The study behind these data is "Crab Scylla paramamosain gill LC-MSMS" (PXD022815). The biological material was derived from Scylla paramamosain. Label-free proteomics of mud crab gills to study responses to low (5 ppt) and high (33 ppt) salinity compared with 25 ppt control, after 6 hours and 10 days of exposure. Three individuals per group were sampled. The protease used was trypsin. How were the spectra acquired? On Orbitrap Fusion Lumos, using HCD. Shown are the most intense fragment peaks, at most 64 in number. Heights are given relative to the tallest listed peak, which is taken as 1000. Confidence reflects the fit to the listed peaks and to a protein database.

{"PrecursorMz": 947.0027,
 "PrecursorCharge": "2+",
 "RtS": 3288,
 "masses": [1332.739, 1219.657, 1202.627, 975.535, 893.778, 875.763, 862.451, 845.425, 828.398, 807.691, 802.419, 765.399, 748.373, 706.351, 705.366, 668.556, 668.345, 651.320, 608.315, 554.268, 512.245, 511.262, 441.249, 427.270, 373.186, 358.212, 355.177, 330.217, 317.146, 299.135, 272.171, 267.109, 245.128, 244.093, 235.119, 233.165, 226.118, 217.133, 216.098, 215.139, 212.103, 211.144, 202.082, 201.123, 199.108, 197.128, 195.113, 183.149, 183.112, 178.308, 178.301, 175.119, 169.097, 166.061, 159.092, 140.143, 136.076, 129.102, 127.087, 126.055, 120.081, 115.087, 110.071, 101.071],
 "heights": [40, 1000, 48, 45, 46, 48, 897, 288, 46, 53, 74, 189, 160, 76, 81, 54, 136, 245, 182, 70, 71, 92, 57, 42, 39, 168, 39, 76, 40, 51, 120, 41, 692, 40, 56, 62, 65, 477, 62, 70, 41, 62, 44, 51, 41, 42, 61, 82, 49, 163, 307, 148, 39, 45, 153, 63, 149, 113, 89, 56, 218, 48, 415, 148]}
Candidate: TSQPFIPFIPPPPQGNR 99%
Modifications: none; Formula: C89H133N23O23; Matched intensity: 62%; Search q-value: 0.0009; Organism: Scylla paramamosain; Neutral mass: 1891.991 Da; Order not fixed by the main ion series: T1-Q3, P4-F5, P7-F8, P12-N16
Assigned peaks: 1219.657 is y11, 862.451 is y8, 245.128 is int(PF), 217.133 is int(PF-CO), 845.425 is y8-NH3, 651.320 is y6-NH3, 120.081 is imm. F, 765.399 is y7, 358.212 is int(PFI), 748.373 is y7-NH3, 175.119 is y1, 101.071 is imm. Q, 668.345 is y6, 183.149 is int(IP-CO), 554.268 is y5-NH3, 226.118 is int(QP), 211.144 is int(IP), 216.098 is int(SQ), 195.113 is int(PP), 299.135 is b3-H2O, 1202.627 is y11-NH3, 975.535 is y9, 1332.739 is y12, 317.146 is b3, 373.186 is int(QPF)